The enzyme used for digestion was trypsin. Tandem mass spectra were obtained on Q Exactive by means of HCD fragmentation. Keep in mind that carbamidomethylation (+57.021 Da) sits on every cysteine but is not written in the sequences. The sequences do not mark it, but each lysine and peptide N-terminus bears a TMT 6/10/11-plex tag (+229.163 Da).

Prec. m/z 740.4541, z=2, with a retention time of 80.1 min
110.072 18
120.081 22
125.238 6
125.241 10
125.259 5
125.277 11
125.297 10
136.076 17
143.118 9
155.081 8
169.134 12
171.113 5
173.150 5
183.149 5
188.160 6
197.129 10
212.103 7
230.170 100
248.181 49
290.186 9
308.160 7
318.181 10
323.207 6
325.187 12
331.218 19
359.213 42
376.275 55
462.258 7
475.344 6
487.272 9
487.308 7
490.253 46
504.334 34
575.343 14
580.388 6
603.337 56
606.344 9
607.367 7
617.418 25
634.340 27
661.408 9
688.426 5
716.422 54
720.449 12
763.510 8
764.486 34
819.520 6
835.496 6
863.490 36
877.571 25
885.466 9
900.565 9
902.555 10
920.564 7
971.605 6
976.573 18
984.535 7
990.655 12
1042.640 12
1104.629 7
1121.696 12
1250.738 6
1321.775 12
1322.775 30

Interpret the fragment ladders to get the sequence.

The precursor at m/z 740.4541 with charge 2+ has a neutral mass of 1478.894 Da.

Reading the y ions from the C-terminus, with water plus a proton (19.018) as the start:
y1 376.275: +357.257 = K(+229.16)
y2 504.334: +128.059 = Q
y3 617.418: +113.084 = L/I
y4 764.486: +147.068 = F
y5 877.571: +113.085 = L/I
y6 990.655: +113.084 = L/I
y7 1121.696: +131.041 = M
From the last y ion up to MH+: 358.20 = E with the terminal +229.16

b-ion series, N-terminus onward, starting at 1.007 (a proton):
b1 359.213: +358.206 = E with the terminal +229.16
b2 490.253: +131.040 = M
b3 603.337: +113.084 = L/I
b4 716.422: +113.085 = L/I
b5 863.490: +147.068 = F
b6 976.573: +113.083 = L/I
b7 1104.629: +128.056 = Q
End of the b ladder to MH+ - H2O: 357.26 = K(+229.16)

Peptide matched to the spectrum: EMLLFLQK, computed mass 1478.894 Da. The steps do not tell L from I, so the letters chosen there are not shown by the ladders.

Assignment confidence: 99%
Explained peaks: 120.081 immonium F | 230.170 tag ion | 331.218 a1 | 359.213 b1 | 376.275 y1 | 462.258 a2 | 487.308 y2-NH3 | 490.253 b2 | 504.334 y2 | 575.343 a3 | 603.337 b3 | 617.418 y3 | 688.426 a4 | 716.422 b4 | 764.486 y4 | 835.496 a5 | 863.490 b5 | 877.571 y5 | 976.573 b6 | 990.655 y6 | 1104.629 b7 | 1121.696 y7